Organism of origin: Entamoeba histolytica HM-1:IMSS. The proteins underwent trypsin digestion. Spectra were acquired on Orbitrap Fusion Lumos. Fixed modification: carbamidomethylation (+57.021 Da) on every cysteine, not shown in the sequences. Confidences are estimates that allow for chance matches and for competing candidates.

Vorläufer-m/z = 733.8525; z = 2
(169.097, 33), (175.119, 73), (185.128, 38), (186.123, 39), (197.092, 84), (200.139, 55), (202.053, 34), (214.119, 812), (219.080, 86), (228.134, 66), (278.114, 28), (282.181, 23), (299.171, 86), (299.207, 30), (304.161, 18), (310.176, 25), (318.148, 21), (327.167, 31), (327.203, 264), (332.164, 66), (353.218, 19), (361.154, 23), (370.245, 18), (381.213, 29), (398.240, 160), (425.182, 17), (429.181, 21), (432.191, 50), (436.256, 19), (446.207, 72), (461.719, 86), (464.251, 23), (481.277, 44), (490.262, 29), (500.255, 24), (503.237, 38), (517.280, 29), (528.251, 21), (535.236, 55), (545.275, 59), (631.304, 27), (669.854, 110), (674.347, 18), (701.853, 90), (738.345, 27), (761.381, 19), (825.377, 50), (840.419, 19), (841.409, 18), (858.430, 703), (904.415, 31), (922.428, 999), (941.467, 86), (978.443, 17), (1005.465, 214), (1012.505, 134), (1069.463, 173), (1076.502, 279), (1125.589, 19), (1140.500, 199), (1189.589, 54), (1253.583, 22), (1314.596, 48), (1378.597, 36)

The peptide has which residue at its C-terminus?
Residue: arginine (R).

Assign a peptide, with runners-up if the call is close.
VNIAM(ox)PSTM(ox)SVER
Match confidence: firm
Next best: none found

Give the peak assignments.
922.428 = y8, 214.119 = b2, 858.430 = y8-CH4SO, 1076.502 = y10-CH4SO, 327.203 = b3, 1005.465 = y9-CH4SO, 1140.500 = y10, 1069.463 = y9, 398.240 = b4, 701.853 = precursor-CH4SO++, 219.080 = int. AM(ox), 461.719 = y8++, 299.171 = int. NIA, 197.092 = b2-NH3, 175.119 = y1, 446.207 = int. NIAM(ox), 228.134 = int. NI, 332.164 = int. IAM(ox), 545.275 = b5, 200.139 = int. NI-CO, 535.236 = y9++, 1189.589 = y11-CH4SO, 825.377 = y7, 481.277 = b5-CH4SO, 186.123 = a2, 503.237 = y9-CH4SO++, 185.128 = int. IA, 904.415 = y8-H2O, 299.207 = a3, 490.262 = y4, 381.213 = b4-NH3, 517.280 = a5, 738.345 = y6, 310.176 = b3-NH3, 1253.583 = y11, 528.251 = b5-NH3, 761.381 = y7-CH4SO, 370.245 = a4, 674.347 = y6-CH4SO, 304.161 = y2

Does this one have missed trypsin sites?
It has none.

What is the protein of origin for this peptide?
Cysteine synthase A, putative (EHI_160930, A0A8U0WQ22), residues 104 to 116 (not unique: other genes encoding it, 1).

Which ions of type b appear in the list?
b2, b3, b4 and b5.

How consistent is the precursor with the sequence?
Error in ppm: 0.0 (calculated m/z 733.8525).